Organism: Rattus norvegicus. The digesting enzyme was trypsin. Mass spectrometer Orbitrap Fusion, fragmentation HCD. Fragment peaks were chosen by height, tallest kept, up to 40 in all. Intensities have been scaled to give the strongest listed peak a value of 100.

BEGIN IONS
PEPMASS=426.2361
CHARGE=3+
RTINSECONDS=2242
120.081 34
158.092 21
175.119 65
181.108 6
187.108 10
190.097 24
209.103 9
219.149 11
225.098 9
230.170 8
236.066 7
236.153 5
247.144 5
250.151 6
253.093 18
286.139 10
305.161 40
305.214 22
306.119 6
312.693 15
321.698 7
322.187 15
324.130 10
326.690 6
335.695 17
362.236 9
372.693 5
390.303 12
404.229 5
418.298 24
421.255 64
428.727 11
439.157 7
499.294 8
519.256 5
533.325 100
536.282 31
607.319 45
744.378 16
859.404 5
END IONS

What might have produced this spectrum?
  [TMTpro]-LDHADVFR (high)

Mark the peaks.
{"120.081": "imm(F)", "158.092": "y1-NH3", "175.119": "y1", "181.108": "int. HA-CO", "209.103": "int. HA", "219.149": "int. VF-CO", "225.098": "int. DH-CO", "247.144": "int. VF", "253.093": "int. DH", "286.139": "int. ADV", "305.161": "y2-NH3", "305.214": "cleaved tag", "322.187": "y2", "324.130": "int. DHA", "326.690": "b3-H2O^2", "335.695": "b3^2", "372.693": "y6^2", "390.303": "a1", "404.229": "y3-NH3", "418.298": "b1", "421.255": "y3", "428.727": "b5^2", "439.157": "int. DHAD", "519.256": "y4-NH3", "533.325": "b2", "536.282": "y4", "607.319": "y5", "744.378": "y6", "859.404": "y7"}

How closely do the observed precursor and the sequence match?
Theoretical m/z = 426.2372, thus error = -2.5 ppm.

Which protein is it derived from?
SET binding factor 1 (Sbf1, M0RAP5), residues 139 to 146.